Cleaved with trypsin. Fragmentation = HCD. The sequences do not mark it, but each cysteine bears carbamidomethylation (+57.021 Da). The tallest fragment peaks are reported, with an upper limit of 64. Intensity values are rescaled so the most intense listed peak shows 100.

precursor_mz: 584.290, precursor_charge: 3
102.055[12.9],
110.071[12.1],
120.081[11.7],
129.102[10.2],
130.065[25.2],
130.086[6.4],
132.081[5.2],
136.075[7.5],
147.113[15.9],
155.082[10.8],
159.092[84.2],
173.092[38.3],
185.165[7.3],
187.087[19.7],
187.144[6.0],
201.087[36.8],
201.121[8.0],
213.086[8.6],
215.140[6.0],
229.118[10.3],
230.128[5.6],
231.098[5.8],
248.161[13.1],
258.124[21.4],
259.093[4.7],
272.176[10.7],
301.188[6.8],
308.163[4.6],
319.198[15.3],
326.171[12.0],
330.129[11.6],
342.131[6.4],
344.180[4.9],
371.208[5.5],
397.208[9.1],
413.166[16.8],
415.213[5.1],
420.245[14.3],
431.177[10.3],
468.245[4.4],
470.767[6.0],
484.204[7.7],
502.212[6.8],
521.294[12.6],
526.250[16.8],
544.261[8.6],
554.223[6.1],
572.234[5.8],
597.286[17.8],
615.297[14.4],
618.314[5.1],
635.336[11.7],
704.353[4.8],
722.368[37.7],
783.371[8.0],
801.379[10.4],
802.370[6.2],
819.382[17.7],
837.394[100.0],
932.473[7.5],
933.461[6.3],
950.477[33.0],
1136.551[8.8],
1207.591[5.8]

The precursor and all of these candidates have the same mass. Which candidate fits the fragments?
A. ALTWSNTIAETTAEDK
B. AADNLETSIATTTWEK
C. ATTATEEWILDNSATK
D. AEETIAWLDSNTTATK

Answer: D
For the b and y ions, the match counts are 1 for A, 2 for B, 4 for C and 17 for D.

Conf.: firm
Identified fragments: 102.055 imm. E, 129.102 y1-18, 130.086 y1-17, 147.113 y1, 159.092 imm. W, 173.092 a2, 187.144 internal TI-28, 201.087 b2, 213.086 internal ET-18, 215.140 internal TI, 229.118 internal LD, 230.128 internal AW-28, 231.098 internal ET, 248.161 y2, 258.124 internal AW, 259.093 internal EE, 301.188 y3-18, 319.198 y3, 326.171 internal ETI-18, 330.129 b3, 344.180 internal ETI, 371.208 internal IAW, 413.166 b4-18, 420.245 y4, 431.177 b4, 521.294 y5, 526.250 b5-18, 544.261 b5, 597.286 b6-18, 615.297 b6, 618.314 y6-17, 635.336 y6, 704.353 y7-18, 722.368 y7, 783.371 b7-18, 801.379 b7, 819.382 y8-18, 837.394 y8, 932.473 y9-18, 950.477 y9, 1136.551 y10, 1207.591 y11